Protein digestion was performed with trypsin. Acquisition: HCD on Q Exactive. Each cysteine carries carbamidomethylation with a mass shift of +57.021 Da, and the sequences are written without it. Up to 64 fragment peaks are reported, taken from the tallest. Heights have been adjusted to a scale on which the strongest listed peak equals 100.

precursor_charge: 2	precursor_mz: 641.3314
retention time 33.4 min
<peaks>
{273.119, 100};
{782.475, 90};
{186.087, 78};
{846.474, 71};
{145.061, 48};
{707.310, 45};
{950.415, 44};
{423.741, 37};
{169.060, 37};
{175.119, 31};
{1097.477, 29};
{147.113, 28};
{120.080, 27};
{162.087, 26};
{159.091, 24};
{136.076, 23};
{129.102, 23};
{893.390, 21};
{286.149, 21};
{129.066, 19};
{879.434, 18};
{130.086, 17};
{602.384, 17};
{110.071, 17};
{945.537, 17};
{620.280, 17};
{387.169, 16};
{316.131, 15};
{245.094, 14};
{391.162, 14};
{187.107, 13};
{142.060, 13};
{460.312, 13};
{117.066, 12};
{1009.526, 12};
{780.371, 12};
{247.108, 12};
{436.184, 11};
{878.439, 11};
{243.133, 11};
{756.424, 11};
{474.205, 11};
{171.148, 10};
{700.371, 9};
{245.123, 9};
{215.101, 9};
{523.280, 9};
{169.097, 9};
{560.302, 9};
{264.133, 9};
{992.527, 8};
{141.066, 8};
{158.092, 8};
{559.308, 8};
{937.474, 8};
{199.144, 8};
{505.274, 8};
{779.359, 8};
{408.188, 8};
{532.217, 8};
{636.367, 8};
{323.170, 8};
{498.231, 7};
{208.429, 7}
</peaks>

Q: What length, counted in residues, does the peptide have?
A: Length: 12 residues.

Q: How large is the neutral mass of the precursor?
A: The calculation (m/z − 1.00728) × 2 returns 1280.648 Da.

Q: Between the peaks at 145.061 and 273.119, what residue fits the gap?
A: The two peaks differ by 128.058; this matches glutamine (Q), residue mass 128.059.

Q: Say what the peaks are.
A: a2 = 117.066 | y1-H2O = 129.102 | y1-NH3 = 130.086 | imm. Y = 136.076 | b2 = 145.061 | y1 = 147.113 | a3 = 245.123 | b3 = 273.119 | internal-PM[+15.9949]A = 316.131 | internal-PM[+15.9949]AA = 387.169 | a4 = 408.188 | y8^2+ = 423.741 | b4 = 436.184 | y4 = 460.312 | y9^2+ = 505.274 | y6 = 602.384 | y8-CH4SO = 782.475 | y8 = 846.474 | y9-CH4SO = 945.537

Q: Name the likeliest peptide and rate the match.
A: SGQYPM[+15.9949]AASLLK, secure

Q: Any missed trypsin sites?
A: It has none.

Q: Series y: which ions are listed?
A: y1, y4, y6, y8 and y9.